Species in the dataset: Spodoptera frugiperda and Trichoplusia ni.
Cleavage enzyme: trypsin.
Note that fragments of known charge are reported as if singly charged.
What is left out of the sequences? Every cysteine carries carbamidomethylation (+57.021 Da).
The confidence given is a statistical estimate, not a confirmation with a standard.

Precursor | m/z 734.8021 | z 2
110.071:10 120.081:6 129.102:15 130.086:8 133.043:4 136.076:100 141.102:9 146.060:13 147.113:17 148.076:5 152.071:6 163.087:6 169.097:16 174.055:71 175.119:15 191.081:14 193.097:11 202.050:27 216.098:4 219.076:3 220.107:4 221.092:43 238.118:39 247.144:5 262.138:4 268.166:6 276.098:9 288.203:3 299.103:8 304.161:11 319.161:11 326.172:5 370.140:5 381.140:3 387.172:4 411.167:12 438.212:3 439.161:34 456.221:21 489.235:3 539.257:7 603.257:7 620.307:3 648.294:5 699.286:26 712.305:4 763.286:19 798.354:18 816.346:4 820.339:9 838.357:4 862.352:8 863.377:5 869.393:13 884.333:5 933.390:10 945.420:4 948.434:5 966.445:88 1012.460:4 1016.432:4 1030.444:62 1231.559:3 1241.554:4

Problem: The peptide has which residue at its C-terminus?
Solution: Lysine [K].

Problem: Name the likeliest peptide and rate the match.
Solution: YGW[+31.9898]PAVCM[+15.9949]HGDK
ID confidence: high

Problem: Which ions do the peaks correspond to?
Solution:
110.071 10 imm. H
120.081 6 unassigned
129.102 15 y1-H2O
130.086 8 y1-NH3
133.043 4 imm. C(cam)
136.076 100 imm. Y
141.102 9 int(PA-CO)
146.060 13 unassigned
147.113 17 y1
148.076 5 unassigned
152.071 6 unassigned
163.087 6 unassigned
169.097 16 int(PA)
174.055 71 unassigned
175.119 15 unassigned
191.081 14 unassigned
193.097 11 a2
202.050 27 unassigned
216.098 4 unassigned
219.076 3 unassigned
220.107 4 unassigned
221.092 43 b2
238.118 39 unassigned
247.144 5 unassigned
262.138 4 y2
268.166 6 int(PAV)
276.098 9 int(GW[+31.9898])
288.203 3 unassigned
299.103 8 unassigned
304.161 11 unassigned
319.161 11 y3
326.172 5 unassigned
370.140 5 unassigned
381.140 3 unassigned
387.172 4 unassigned
411.167 12 a3
438.212 3 y4-H2O
439.161 34 b3
456.221 21 y4
489.235 3 unassigned
539.257 7 y5-CH4SO
603.257 7 y5
620.307 3 unassigned
648.294 5 unassigned
699.286 26 y6-CH4SO
712.305 4 unassigned
763.286 19 y6
798.354 18 y7-CH4SO
816.346 4 unassigned
820.339 9 unassigned
838.357 4 unassigned
862.352 8 y7
863.377 5 unassigned
869.393 13 y8-CH4SO
884.333 5 unassigned
933.390 10 y8
945.420 4 unassigned
948.434 5 unassigned
966.445 88 y9-CH4SO
1012.460 4 unassigned
1016.432 4 unassigned
1030.444 62 y9
1231.559 3 unassigned
1241.554 4 unassigned

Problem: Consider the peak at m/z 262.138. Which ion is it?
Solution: That's y2 at m/z 262.138, in other words the last 2 residues (DK), charge 1+.

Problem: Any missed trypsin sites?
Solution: Missed cleavages: none.

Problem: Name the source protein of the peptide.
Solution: RNA helicase (SFRICE_022835, A0A2H1WYV6, Spodoptera frugiperda), residues 401 to 412; number of other genes with the same peptide: 3.